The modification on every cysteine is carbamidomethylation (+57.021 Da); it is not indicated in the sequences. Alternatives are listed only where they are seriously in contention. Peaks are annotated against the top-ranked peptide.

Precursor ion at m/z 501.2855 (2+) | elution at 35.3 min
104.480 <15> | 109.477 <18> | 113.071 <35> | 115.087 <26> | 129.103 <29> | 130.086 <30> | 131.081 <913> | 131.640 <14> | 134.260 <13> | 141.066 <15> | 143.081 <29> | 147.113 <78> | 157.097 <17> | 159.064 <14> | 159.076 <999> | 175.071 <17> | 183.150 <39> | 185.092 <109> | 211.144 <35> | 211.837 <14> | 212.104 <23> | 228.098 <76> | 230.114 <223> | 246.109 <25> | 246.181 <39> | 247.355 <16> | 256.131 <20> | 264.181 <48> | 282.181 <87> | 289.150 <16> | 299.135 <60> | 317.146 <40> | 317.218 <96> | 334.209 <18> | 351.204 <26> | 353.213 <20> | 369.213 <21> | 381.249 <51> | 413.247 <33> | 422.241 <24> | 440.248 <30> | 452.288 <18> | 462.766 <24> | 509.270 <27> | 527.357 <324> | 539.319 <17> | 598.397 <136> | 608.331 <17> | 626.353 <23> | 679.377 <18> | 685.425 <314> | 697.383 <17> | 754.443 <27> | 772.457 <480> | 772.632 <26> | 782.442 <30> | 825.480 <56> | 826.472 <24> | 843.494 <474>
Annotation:
115.087  int. AA-CO
129.103  y1-H2O
130.086  y1-NH3
131.081  a2
141.066  b2-H2O
143.081  int. AA
147.113  y1
159.076  b2
175.071  int. SS
183.150  int. PI-CO
211.144  int. PI
212.104  b3-H2O
228.098  int. ASS-H2O
230.114  b3
246.109  int. ASS
246.181  y2
256.131  int. SAP
264.181  y5 2+
282.181  int. API
289.150  a4
299.135  b4-H2O
317.146  b4
317.218  y3
334.209  y7-H2O 2+
369.213  int. SAPI
381.249  int. PIAV
413.247  y9-H2O 2+
527.357  y5
598.397  y6
685.425  y7
754.443  y8-H2O
772.457  y8
825.480  y9-H2O
826.472  y9-NH3
843.494  y9
Best candidate: SAASSAPIAVK
P(correct): 99%
Molecular formula: C43H76N12O15; Error: +1.1 ppm; Bond coverage: 8 of 10; Protein match: Uncharacterized protein (BV898_16069, A0A9X6NLA5); Protein's organism: Hypsibius exemplaris; Precursor neutral mass: 1000.556 Da; Order taken from the database: S1-A2, P7-I8

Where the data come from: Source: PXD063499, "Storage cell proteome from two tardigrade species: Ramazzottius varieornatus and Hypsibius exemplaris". Species in the dataset: Ramazzottius varieornatus and Hypsibius exemplaris. Sample conditions: material: storage cells; treatment: starved 48 h. Peptides were produced with trypsin as the protease. Spectra were acquired by HCD fragmentation; the instrument was Orbitrap Exploris 480.